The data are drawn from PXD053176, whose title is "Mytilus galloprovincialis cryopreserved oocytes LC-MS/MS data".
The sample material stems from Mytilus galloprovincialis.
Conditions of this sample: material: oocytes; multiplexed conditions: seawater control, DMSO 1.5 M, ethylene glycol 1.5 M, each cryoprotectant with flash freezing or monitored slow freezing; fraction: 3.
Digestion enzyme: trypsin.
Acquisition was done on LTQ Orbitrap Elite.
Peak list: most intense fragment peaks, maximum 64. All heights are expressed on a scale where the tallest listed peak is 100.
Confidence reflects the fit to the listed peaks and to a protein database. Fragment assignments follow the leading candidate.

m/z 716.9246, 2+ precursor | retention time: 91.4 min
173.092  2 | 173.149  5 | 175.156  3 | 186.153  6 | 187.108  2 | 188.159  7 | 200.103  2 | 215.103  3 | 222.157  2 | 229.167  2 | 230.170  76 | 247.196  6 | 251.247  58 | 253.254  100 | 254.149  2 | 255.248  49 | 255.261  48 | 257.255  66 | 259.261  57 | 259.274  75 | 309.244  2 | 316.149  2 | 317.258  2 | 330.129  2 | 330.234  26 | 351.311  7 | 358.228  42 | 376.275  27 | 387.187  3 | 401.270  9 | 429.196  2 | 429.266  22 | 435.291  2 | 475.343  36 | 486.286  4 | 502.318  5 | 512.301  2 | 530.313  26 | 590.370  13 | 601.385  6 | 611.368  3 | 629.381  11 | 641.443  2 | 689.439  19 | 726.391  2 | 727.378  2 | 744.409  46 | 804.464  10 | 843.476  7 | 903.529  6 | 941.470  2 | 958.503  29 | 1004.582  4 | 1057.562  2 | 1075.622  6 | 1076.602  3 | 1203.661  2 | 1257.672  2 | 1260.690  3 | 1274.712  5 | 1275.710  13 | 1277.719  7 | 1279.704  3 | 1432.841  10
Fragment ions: {"intact tag": 230.170, "b5": 744.409, "b1": 358.228, "y2": 475.343, "b7": 958.503, "y1": 376.275, "a1": 330.234, "b3": 530.313, "b2": 429.266, "y4": 689.439, "y3": 590.370, "b4": 629.381, "p": 1432.841, "y5": 804.464, "a2": 401.270, "b6": 843.476, "y8": 1075.622, "a4": 601.385, "y6": 903.529, "a3": 502.318, "y7": 1004.582, "b4-H2O": 611.368, "int. ATVD": 387.187, "b8": 1057.562, "b5-NH3": 727.378, "b3-H2O": 512.301, "int. DVD": 330.129, "b7-NH3": 941.470, "int. VDVD": 429.196, "b5-H2O": 726.391, "int. TVD": 316.149}
Potential peptides:
* [+229.1629]-QATVDVDVK[+229.1629] - 0.99
Calculated monoisotopic mass: 1431.8339 Da
Explained intensity: 45%
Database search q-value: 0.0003
Measured neutral mass: 1431.835 Da
Stretches of unproven order: none